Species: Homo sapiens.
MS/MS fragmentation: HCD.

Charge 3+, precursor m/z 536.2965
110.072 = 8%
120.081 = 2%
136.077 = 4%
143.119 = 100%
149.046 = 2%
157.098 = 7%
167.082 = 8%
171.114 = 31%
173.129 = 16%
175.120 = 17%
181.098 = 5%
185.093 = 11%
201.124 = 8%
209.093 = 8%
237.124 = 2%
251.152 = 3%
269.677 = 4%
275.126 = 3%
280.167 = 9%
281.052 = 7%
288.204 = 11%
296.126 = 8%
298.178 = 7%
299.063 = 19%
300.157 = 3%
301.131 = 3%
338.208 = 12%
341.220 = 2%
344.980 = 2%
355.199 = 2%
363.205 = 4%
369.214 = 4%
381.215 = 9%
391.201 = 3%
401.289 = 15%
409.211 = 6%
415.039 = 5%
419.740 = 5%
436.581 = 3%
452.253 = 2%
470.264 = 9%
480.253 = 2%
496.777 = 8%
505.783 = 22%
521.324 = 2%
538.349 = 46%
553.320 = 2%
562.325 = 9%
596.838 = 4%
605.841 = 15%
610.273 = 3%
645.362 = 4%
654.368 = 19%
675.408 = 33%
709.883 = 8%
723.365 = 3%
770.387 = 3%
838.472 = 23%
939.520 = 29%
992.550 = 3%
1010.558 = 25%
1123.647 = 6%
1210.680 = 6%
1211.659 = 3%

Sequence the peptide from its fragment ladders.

The precursor's neutral mass is 1605.868 Da, given m/z 536.2965 and charge 3+.

y series, reading in from the C-terminus, initial value water plus a proton (19.018):
y1 175.120: +156.102 = R
y2 288.204: +113.084 = L/I
y3 401.289: +113.085 = L/I
y4 538.349: +137.060 = H
y5 675.408: +137.059 = H
y6 838.472: +163.064 = Y
y7 939.520: +101.048 = T
y8 1010.558: +71.038 = A
y9 1123.647: +113.089 = L/I
y10 1210.680: +87.033 = S
The gap from the last y ion to the whole peptide (MH+) is 396.19, which corresponds to an open gap

b ions read from the N-terminal end; the starting point is a proton (1.007):
b2 171.114: +170.107 = maybe A + V, or G + L/I; order not shown
b3 300.157: +129.043 = E

Given the precursor mass, the b ion at 300.157 and the y ion at 1210.680 break bonds that are 97.05 apart: P

What the steps support is <gap 170.107>EPSLATYHHLLR; they leave the rest open. Read L as L or I.

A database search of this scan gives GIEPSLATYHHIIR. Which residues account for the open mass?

The gap of 170.107 is GI, calculated 170.106.
The peptide's calculated mass is 1605.863 Da.

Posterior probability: 99%
Peaks accounted for:
  110.072 immonium H
  136.077 immonium Y
  143.119 a2
  157.098 int PS-28
  167.082 int PS-18
  171.114 b2
  173.129 int SL-28
  175.120 y1
  185.093 int PS
  201.124 int SL
  251.152 int HI
  269.677 y4^2+
  275.126 int HH
  280.167 int PSL-18
  288.204 y2
  298.178 int PSL
  300.157 b3
  301.131 int YH
  338.208 y5^2+
  369.214 int PSLA
  401.289 y3
  419.740 y6^2+
  436.581 y11^3+
  470.264 y7^2+
  496.777 y8-18^2+
  505.783 y8^2+
  521.324 y4-17
  538.349 y4
  553.320 y9-18^2+
  562.325 y9^2+
  596.838 y10-18^2+
  605.841 y10^2+
  645.362 y11-18^2+
  654.368 y11^2+
  675.408 y5
  709.883 y12-18^2+
  838.472 y6
  939.520 y7
  992.550 y8-18
  1010.558 y8
  1123.647 y9
  1210.680 y10